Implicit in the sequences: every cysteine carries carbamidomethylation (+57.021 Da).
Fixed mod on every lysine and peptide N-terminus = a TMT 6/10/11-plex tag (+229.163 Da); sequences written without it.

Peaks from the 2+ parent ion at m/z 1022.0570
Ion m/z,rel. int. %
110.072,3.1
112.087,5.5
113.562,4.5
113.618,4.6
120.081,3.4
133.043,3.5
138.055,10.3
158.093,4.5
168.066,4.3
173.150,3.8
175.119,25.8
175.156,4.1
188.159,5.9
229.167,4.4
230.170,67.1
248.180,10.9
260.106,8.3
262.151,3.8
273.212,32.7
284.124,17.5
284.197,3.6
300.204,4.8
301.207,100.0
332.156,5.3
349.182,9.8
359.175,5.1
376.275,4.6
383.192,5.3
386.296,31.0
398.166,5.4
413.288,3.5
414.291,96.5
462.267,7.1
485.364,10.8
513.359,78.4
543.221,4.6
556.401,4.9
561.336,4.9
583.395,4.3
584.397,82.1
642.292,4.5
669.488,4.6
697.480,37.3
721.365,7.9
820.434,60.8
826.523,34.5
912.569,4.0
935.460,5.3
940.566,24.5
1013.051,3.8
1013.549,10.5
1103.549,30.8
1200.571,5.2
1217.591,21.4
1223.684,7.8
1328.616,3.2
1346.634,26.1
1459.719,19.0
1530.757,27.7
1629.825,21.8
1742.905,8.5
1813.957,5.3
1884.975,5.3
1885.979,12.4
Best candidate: AIVAIENPADVCVISSR [near certain, 99%]
Formula: C85[13C]4H152N23[15N]O28S | Theoretical neutral mass: 2042.1033 Da | Mass error: -1.9 ppm | Explained intensity: 91% | Protein: Small ribosomal subunit protein uS2 (RPSA2, A0A669B6R5) | Location: 64-80 | Taxon: Oreochromis niloticus
Annotated peaks: 112.087 = immonium R-NH3, 133.043 = immonium C(cam), 158.093 = y1-NH3, 175.119 = y1, 230.170 = intact tag, 260.106 = internal-VC, 262.151 = y2, 273.212 = a1, 284.124 = internal-PAD, 284.197 = internal-IVA, 301.207 = b1, 332.156 = y3-NH3, 349.182 = y3, 359.175 = internal-VCV, 383.192 = internal-PADV, 386.296 = a2, 398.166 = internal-NPAD, 414.291 = b2, 462.267 = y4, 485.364 = a3, 513.359 = b3, 543.221 = internal-PADVC, 556.401 = a4, 561.336 = y5, 584.397 = b4, 642.292 = internal-PADVCV, 669.488 = a5, 697.480 = b5, 721.365 = y6, 820.434 = y7, 826.523 = b6, 912.569 = a7, 935.460 = y8, 940.566 = b7, 1013.051 = prec-H2O++, 1013.549 = prec-NH3++, 1103.549 = y10, 1200.571 = y11-NH3, 1217.591 = y11, 1223.684 = b10, 1328.616 = y12-H2O, 1346.634 = y12, 1459.719 = y13, 1530.757 = y14, 1629.825 = y15, 1742.905 = y16

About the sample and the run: Organism of origin: Oreochromis niloticus niloticus. Recorded for this sample: fraction: 10. The peptides come from proteins digested with trypsin. Which instrument and fragmentation? Q Exactive and HCD.